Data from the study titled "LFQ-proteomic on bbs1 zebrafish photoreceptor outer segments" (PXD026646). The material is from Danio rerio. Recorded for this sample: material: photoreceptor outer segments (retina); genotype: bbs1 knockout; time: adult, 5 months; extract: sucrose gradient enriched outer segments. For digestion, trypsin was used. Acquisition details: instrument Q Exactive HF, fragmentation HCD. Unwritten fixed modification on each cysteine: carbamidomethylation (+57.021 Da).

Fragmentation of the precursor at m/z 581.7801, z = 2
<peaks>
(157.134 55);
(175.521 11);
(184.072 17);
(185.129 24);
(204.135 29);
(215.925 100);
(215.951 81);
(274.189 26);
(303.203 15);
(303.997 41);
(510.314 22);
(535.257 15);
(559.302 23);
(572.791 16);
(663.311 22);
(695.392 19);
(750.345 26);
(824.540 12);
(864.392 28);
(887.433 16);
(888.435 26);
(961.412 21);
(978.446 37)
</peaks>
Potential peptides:
  ALNNSQ[Deamidated]ACVGK (confidence 60%)
Neutral mass: 1161.546 Da
Interpreted peaks:
157.134 a2
185.129 b2
204.135 y2
303.203 y3
663.311 y6
750.345 y7
864.392 y8
961.412 y9-NH3
978.446 y9